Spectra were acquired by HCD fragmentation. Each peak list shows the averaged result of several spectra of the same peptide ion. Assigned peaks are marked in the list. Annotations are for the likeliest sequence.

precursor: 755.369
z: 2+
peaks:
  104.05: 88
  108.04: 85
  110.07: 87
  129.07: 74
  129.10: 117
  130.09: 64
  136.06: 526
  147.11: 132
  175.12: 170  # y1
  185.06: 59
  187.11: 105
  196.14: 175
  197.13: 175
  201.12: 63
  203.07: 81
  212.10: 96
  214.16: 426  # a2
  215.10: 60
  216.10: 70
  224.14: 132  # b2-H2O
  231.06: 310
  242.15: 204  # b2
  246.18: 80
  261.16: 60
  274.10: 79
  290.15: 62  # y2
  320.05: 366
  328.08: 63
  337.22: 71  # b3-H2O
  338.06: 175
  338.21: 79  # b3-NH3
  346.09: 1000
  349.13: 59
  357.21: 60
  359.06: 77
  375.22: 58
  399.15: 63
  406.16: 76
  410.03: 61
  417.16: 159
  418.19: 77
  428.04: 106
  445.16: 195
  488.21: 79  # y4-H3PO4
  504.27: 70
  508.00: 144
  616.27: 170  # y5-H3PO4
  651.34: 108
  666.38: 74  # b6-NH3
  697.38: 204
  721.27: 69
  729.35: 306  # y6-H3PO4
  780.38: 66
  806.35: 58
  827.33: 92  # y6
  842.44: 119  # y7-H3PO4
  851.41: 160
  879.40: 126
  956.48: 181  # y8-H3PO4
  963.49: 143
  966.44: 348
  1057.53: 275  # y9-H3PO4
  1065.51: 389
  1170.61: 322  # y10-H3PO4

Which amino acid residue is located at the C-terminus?
Residue: arginine (R).

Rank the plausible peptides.
QILTNIIQS[+79.9663]EDR [99%]